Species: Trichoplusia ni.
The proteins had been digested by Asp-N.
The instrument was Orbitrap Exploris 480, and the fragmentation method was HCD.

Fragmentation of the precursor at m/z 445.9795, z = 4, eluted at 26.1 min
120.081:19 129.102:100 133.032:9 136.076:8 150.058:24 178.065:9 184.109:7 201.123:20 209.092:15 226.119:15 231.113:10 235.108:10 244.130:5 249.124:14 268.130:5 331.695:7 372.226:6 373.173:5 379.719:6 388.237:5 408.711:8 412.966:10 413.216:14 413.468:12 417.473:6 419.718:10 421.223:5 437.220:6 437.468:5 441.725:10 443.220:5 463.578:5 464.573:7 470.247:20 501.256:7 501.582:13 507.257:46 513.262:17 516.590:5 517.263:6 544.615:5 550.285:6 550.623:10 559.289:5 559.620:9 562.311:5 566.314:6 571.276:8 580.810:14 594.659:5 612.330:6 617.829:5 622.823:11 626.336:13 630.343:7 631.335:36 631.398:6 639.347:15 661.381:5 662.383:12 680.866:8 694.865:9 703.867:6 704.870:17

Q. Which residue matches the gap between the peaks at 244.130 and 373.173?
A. The interval measures 129.043 and matches glutamate (E), residue mass 129.043.

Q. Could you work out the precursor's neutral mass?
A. 1779.889 Da [(m/z − 1.00728) × 4].

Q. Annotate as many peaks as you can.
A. 120.08 imm. F | 136.08 imm. Y | 150.06 y1 | 226.12 b2-H2O | 244.13 b2 | 373.17 b3 | 421.22 y10+++ | 441.73 parent-NH3++++ | 443.22 y3 | 470.25 y11+++ | 513.26 y12+++ | 544.62 b13+++ | 571.28 y4 | 580.81 y9++ | 622.82 y10-NH3++ | 631.34 y10++ | 704.87 y11++

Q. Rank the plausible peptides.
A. DKEFTKRAAYQRHM
Confidence: near certain

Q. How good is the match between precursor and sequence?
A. From the calculated m/z, 445.9782, an error of +2.8 ppm follows.

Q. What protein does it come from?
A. Zinc finger protein Xfin-like (LOC113504581, A0A7E5WRG6), residues 1404 to 1417.

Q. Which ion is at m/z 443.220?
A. Identity of m/z 443.220: y3 - the last 3 residues (RHM), charge 1+.

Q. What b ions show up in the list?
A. b2, b3 and b13.